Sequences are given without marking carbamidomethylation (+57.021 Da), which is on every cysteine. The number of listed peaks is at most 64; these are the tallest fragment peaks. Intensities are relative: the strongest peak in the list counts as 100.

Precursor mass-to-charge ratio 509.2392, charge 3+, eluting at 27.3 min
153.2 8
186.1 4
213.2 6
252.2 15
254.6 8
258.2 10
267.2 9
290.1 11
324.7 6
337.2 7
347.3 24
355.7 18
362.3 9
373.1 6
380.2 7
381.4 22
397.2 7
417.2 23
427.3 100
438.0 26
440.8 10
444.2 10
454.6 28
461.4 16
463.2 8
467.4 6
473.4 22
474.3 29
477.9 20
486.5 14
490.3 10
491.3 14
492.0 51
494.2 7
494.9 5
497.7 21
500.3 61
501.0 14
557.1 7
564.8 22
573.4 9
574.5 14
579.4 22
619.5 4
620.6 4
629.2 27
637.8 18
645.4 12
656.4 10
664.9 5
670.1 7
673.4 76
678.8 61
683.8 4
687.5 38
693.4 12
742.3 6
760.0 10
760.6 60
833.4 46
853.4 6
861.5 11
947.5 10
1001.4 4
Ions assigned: y_1 at 153.2; y_2 at 252.2; b_4^2+ at 254.6; b_2 at 267.2; b_5^2+ at 290.1; y_5^2+ at 337.2; b_6^2+ at 347.3; b_3-H2O at 362.3; b_3 at 380.2; y_6^2+ at 417.2; b_7^2+ at 427.3; y_7^2+ at 474.3; b_4-H2O at 490.3; b_4-NH3 at 491.3; b_9^2+ at 573.4; b_5 at 579.4; b_10^2+ at 637.8; y_5 at 673.4; b_11^2+ at 687.5; b_6 at 693.4; y_6 at 833.4; b_7 at 853.4; y_7 at 947.5; y_8-NH3 at 1001.4
Sequence: HELQANCYEEVK[Label:13C(6)]
Confidence: 99%
Other possibilities: nothing close
Modifications: a heavy SILAC label on K12 | Formula: C58[13C]6H98N18O23S | Calculated monoisotopic mass: 1524.6974 Da | Precursor mass error: -1.1 ppm | Backbone bonds with an ion: 9 of 11 | Measured neutral mass: 1524.696 Da | Order taken from the database: H1-E2, Y8-E9

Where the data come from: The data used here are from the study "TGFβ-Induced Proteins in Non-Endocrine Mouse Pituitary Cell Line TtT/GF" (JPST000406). Sample source (organism): Mus musculus. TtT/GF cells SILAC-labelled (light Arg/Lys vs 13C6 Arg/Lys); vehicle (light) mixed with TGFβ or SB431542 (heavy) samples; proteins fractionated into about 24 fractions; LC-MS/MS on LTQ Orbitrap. Sample details: strain: TtT/GF; material: cultured cells; silac mix: vehicle (light) and SB431542 TGFβ receptor I inhibitor (heavy); fraction: fraction 4. For digestion, trypsin was used. Tandem mass spectra were obtained on LTQ Orbitrap. Fragment masses are of low resolution, good to about 0.5 m/z.